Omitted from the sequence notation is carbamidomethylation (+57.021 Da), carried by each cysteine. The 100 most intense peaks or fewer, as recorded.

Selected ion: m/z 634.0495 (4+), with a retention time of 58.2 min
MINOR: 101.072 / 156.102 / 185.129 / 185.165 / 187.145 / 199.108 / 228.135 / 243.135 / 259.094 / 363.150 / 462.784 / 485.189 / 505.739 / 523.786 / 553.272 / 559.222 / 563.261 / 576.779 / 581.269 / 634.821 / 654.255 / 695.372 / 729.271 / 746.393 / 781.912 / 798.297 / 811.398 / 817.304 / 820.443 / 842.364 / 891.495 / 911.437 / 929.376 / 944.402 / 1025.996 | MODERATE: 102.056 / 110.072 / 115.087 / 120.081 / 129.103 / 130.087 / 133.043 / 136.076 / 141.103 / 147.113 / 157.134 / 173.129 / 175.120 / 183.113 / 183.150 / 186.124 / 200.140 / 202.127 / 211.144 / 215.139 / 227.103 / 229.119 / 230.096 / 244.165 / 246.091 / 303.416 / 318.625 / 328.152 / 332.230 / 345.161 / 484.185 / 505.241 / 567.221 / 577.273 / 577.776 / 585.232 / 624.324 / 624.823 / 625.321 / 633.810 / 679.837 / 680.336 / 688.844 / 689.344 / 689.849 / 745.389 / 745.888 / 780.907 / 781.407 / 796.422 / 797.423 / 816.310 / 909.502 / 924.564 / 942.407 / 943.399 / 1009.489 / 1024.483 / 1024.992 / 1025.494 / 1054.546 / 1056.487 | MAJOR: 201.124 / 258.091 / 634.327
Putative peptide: DLPCPETCALEGGSHITTFDGKK (prob. 0.99)
Mods: only the fixed ones
Molecular formula: C107H169N29O38S2
Mass error: +2.5 ppm
Backbone bonds with an ion: 13 of 22
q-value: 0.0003
Protein match: Mucin-2 (Muc2, Q80Z19)
Protein positions: 382-404
Neutral mass: 2532.169 Da
Order not shown by the fragments: D1-L2, P3-C4, P5-E6, T7-C8, G12-S14, T18-D20, G21-K22
Peak assignments:
  102.056 immonium E
  110.072 immonium H
  120.081 immonium F
  129.103 y(1)-H2O
  130.087 y(1)-NH3
  133.043 immonium C(cam)
  147.113 y(1)
  201.124 a(2)
  202.127 a(2) isotope
  229.119 b(2)
  328.152 int(PET)
  332.230 y(3)
  345.161 int(CAL)
  484.185 int(PCPE)
  485.189 int(PCPE) isotope
  523.786 y(9)++
  559.222 int(PETCA)
  585.232 int(PCPET)
  624.324 y(12)++
  624.823 y(12)++ isotope
  625.321 y(12)++ 2nd isotope
  679.837 y(13)-H2O++
  680.336 y(13)-H2O++ isotope
  688.844 y(13)++
  689.344 y(13)++ isotope
  689.849 y(13)++ 2nd isotope
  695.372 y(6)
  745.389 y(14)++
  745.888 y(14)++ isotope
  746.393 y(14)++ 2nd isotope
  780.907 y(15)++
  781.407 y(15)++ isotope
  781.912 y(15)++ 2nd isotope
  796.422 y(7)
  797.423 y(7) isotope
  891.495 y(8)-H2O
  909.502 y(8)
  911.437 y(17)++
  1024.483 y(19)++
  1024.992 y(19)++ isotope
  1025.494 y(19)++ 2nd isotope
  1025.996 y(19)++ 3rd isotope

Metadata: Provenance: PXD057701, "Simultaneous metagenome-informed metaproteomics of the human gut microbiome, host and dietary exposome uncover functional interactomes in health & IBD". The study covers Homo sapiens and Mus musculus. enzyme=trypsin. Fragmentation used: HCD.